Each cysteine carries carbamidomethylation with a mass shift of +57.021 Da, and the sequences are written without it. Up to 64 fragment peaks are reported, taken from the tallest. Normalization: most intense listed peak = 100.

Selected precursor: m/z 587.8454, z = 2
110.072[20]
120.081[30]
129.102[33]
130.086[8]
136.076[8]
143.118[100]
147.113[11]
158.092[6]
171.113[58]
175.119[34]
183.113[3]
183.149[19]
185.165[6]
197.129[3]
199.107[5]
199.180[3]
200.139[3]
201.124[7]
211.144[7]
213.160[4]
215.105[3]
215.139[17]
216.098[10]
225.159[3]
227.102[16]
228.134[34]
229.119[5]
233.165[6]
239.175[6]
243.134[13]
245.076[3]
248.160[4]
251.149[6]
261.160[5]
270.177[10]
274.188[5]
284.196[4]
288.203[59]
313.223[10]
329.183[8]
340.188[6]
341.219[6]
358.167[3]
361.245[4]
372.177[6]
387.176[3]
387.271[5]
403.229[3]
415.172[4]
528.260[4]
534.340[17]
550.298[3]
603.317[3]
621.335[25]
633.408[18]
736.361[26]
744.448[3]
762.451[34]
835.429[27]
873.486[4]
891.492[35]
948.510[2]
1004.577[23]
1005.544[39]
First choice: AVLEEVFLVR (high, 99%)
Elemental formula: C55H91N13O15; Protein match: non-specific serine/threonine protein kinase (LOC118272859, A0A9R0EV62); Protein positions: 2861-2870; Taxon: Spodoptera frugiperda; Precursor neutral mass: 1173.676 Da; Order taken from the database: A1-V2
Fragment matches: 175.119 (y1 +R); 274.188 (y2 +V); 387.271 (y3 +L); 534.340 (y4 +F); 633.408 (y5 +V); 762.451 (y6 +E); 891.492 (y7 +E); 1004.577 (y8 +L); 171.113 (b2 +AV); 284.196 (b3 +L); 158.092 (y1-NH3); 873.486 (y7-H2O); 143.118 (a2); 185.165 (int. VL-CO); 201.124 (int. EV-CO); 213.160 (int. VL); 215.139 (int. LE-CO); 229.119 (int. EV); 233.165 (int. FL-CO); 243.134 (int. LE); 261.160 (int. FL); 372.177 (int. LEE); 120.081 (immonium F)

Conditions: The study's record names Spodoptera frugiperda and Trichoplusia ni. Experimental condition: strain: Sf21; material: cells; extract: tryptic peptides, high pH reversed-phase prefractionated; method: MaxQuant Andromeda peak list, HCD FTMS. The peptides result from digestion with trypsin. Note that fragments of known charge are reported as if singly charged.